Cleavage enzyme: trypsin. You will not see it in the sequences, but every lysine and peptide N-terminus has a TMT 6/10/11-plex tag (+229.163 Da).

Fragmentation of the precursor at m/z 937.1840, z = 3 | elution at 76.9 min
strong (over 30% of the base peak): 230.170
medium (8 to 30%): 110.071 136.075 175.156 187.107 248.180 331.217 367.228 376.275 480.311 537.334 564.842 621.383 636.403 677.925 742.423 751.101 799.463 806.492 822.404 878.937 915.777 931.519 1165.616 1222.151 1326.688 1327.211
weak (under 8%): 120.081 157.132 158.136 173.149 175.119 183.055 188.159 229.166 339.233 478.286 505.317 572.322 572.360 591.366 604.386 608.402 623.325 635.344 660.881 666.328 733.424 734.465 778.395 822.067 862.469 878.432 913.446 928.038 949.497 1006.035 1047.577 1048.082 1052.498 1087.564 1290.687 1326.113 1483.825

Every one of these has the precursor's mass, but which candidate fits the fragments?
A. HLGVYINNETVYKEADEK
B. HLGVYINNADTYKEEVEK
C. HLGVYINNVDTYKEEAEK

B fits best. Looking at matched b and y ions, we get 13 for A, 18 for B and 12 for C.

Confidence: 99%
Peaks accounted for:
ion	m/z
y1 +K	376.275
y2 +E	505.317
y3 +V	604.386
y4 +E	733.424
y5 +E	862.469
y8 +TYK	1483.825
y8²⁺	742.423
y12²⁺	949.497
y13²⁺ +I	1006.035
y14²⁺ +Y	1087.564
y16²⁺ +GV	1165.616
y17²⁺ +L	1222.151
b1 +H	367.228
b2 +L	480.311
b3 +G	537.334
b4 +V	636.403
b5 +Y	799.463
b10	1326.688
a1	339.233
a4	608.402
imm. H	110.071
imm. Y	136.075
whole tag	230.170